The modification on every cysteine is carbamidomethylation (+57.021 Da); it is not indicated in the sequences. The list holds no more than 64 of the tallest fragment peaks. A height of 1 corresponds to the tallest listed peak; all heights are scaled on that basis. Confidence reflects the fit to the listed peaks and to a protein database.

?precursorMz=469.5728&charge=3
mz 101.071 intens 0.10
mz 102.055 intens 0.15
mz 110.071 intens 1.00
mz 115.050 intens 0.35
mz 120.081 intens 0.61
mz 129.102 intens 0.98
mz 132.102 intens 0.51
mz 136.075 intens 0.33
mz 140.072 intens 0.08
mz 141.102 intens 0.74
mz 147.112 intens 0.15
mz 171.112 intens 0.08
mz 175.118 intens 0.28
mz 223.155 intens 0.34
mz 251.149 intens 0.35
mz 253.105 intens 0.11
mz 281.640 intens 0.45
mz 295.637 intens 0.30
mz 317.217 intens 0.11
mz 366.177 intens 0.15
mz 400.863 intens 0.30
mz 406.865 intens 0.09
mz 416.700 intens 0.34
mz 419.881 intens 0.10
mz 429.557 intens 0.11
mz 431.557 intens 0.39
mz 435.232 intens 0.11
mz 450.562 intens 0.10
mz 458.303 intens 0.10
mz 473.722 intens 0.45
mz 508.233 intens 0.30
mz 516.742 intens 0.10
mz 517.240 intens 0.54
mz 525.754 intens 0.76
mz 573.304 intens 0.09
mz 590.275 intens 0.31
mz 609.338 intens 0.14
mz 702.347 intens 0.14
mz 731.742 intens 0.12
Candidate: HIDSHLENSK(+114.04)I
Estimated confidence: 0.99
Mods: a diglycine remnant of ubiquitin on K10 | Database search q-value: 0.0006 | Protein: TANK-binding kinase 1-binding protein 1 (Tbkbp1, A2A9T0) | Taxon: Mus musculus | Observed mass: 1405.697 Da | Stretches of unproven order: H1-I2, S4-H5, L6-E7
Matched peaks:
  132.102 y1
  251.149 b2
  366.177 b3
  295.637 b5²⁺
  416.700 b7²⁺
  473.722 b8²⁺
  517.240 b9²⁺
  508.233 b9-H2O²⁺
  223.155 a2
  102.055 imm E
  110.071 imm H

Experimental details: Sample origin: Mus musculus. Sample conditions: material: macrophages; treatment: interleukin-4; extract: K-ε-GG ubiquitin remnant peptide enrichment. Proteins were cut into peptides with trypsin. Which instrument and fragmentation? Q Exactive and HCD.